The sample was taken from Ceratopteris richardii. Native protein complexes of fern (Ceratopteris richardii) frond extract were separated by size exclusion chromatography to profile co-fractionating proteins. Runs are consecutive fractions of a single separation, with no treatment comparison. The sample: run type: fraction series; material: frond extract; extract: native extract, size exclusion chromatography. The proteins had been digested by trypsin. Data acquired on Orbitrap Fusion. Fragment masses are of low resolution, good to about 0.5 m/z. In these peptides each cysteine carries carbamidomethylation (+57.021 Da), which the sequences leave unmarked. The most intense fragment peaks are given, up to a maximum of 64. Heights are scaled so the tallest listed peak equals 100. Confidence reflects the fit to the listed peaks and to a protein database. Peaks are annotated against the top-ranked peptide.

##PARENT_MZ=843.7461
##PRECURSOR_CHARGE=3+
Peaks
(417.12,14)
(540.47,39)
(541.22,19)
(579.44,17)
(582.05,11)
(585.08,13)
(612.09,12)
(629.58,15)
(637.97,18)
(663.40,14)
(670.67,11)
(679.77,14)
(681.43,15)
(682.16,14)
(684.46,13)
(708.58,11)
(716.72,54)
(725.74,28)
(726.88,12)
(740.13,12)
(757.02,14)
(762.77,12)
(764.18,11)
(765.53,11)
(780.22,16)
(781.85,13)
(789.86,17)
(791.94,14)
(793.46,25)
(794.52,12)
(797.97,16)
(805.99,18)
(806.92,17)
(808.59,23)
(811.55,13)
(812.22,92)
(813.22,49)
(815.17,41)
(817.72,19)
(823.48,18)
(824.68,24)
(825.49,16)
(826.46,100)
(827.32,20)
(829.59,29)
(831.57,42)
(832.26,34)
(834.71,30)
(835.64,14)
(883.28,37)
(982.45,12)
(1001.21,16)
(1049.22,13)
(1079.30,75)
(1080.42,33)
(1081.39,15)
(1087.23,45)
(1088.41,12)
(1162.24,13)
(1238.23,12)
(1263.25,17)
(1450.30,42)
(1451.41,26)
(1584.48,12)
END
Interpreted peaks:
812.22 y8
883.28 y9
982.45 y10
1079.30 y11
540.47 y11++
826.46 y17++
1001.21 y21++
1087.23 y23++
762.77 y24+++
740.13 b9
682.16 b15++
1450.30 b16
629.58 b14-H2O++
716.72 b16-H2O++
813.22 y8 M+1
1080.42 y11 M+1
1451.41 b16 M+1
Call: AATLN(deam)GGPGHANVDSSPVAPPEASSPK
Conf.: likely, 70%
Not ruled out: AATLNGGPGHAN(deam)VDSSPVAPPEASSPK (long shot, 15%); another sequence or form (long shot, 15%)
These differ only in where the modification sits.
Neutral mass: 2528.216 Da